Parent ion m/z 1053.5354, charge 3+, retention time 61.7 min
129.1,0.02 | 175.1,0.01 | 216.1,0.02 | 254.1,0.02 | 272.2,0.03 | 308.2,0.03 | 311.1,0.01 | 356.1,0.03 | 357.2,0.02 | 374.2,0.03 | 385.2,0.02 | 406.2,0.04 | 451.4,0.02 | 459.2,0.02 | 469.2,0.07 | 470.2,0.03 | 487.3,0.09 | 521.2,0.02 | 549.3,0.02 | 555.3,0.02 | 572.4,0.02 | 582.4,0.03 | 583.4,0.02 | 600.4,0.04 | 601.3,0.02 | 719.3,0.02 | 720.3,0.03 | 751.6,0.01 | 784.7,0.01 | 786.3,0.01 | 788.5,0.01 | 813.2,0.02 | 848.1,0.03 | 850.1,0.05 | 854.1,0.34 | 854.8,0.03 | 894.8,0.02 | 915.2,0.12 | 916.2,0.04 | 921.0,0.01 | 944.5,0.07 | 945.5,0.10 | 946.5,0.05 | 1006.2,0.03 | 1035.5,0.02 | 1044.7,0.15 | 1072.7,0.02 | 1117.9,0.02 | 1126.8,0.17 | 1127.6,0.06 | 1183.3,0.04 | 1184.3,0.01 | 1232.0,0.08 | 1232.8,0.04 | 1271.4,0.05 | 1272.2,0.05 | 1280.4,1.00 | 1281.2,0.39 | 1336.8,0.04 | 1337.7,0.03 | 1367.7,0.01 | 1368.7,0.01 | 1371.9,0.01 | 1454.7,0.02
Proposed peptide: ISQSALPPLPGSPAIQVNGEWETHKDSSGR
Estimated confidence: 0.90
Modifications: none; Precursor mass error: +1.6 ppm; Share of listed intensity explained: 57%; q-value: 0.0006; Taxon: Mus musculus; Measured neutral mass: 3157.584 Da
Annotation:
y(4)	406.2
y(18) 2+	1006.2
y(20) 3+	719.3
y(21) 2+	1126.8
y(22) 2+	1183.3
y(23) 2+	1232.0
y(24) 2+	1280.4
y(24) 3+	854.1
y(25) 2+	1336.8
y(27) 3+	944.5
b(5)	487.3
b(6)	600.4
b(5)-H2O	469.2
b(6)-H2O	582.4
b(11)-NH3	1044.7
a(5)	459.2
a(6)	572.4

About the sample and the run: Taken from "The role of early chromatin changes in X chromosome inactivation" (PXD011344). Sample origin: Mus musculus. Experimental condition: strain: TX1072 female embryonic stem cell line or derived clone; material: embryonic stem cell nuclear extract; extract: anti-FLAG immunoprecipitation, on-bead digest. Protease used: trypsin. Measured on Orbitrap Fusion (HCD). Fragment tolerance: 0.5 m/z.